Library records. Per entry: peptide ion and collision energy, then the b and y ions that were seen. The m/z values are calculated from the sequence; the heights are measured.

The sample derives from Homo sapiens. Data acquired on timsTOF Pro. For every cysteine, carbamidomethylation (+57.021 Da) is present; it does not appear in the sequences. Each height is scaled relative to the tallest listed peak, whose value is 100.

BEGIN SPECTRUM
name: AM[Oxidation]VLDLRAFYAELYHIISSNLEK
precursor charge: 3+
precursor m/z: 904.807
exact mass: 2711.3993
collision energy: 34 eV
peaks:
{503.282, 35} <y4>
{520.790, 61} <y9(2+)>
{546.259, 33} <b5>
{590.314, 42} <y5>
{602.322, 91} <y10(2+)>
{677.346, 42} <y6>
{790.430, 19} <y7>
{903.515, 58} <y8>
{905.453, 100} <b15(2+)>
{1040.573, 51} <y9>
{1084.081, 53} <y18(2+)>
END SPECTRUM

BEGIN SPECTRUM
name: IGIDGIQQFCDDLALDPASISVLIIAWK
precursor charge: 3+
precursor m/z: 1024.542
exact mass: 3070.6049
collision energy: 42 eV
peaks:
{284.197, 72} <b3>
{333.192, 35} <y2>
{404.229, 100} <y3>
{456.245, 78} <b5>
{517.313, 45} <y4>
{569.329, 57} <b6>
{630.397, 70} <y5>
{649.398, 84} <y12(2+)>
{697.388, 71} <b7>
{743.481, 78} <y6>
{798.972, 99} <y15(2+)>
{825.446, 66} <b8>
{842.550, 61} <y7>
{929.582, 89} <y8>
{972.515, 64} <b9>
{1042.666, 18} <y9>
{1200.735, 30} <y11>
{1247.573, 54} <b11>
{1297.788, 40} <y12>
{1362.599, 34} <b12>
{1475.683, 44} <b13>
END SPECTRUM

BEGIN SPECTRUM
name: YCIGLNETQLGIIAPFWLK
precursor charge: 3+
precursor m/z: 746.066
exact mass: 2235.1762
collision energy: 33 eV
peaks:
{324.101, 64} <b2>
{437.185, 100} <b3>
{690.397, 92} <y5>
{987.603, 74} <y8>
{1044.624, 73} <y9>
{1079.483, 67} <b9>
END SPECTRUM

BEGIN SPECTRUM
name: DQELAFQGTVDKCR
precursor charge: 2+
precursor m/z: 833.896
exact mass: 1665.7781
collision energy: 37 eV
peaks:
{244.093, 78} <b2>
{463.245, 82} <y3>
{704.325, 100} <b6>
{835.409, 77} <y7>
{990.453, 51} <b9>
END SPECTRUM

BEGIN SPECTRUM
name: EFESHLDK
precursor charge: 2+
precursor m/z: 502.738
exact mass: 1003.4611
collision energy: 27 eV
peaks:
{262.140, 66} <y2>
{375.224, 100} <y3>
{512.283, 77} <y4>
{599.315, 87} <y5>
{728.357, 9} <y6>
{875.426, 70} <y7>
END SPECTRUM

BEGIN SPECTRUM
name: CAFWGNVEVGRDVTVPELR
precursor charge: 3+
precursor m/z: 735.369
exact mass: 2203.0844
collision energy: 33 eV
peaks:
{232.075, 85} <b2>
{288.203, 30} <y2>
{379.143, 71} <b3>
{565.223, 72} <b4>
{571.320, 65} <y10(2+)>
{613.367, 31} <y5>
{620.854, 47} <y11(2+)>
{622.244, 43} <b5>
{685.375, 69} <y12(2+)>
{714.414, 48} <y6>
{734.910, 39} <y13(2+)>
{791.931, 98} <y14(2+)>
{813.483, 24} <y7>
{820.442, 100} <y15(2+)>
{835.356, 26} <b7>
{913.481, 94} <y16(2+)>
{928.510, 6} <y8>
{964.398, 54} <b8>
{987.016, 45} <y17(2+)>
{1022.534, 28} <y18(2+)>
END SPECTRUM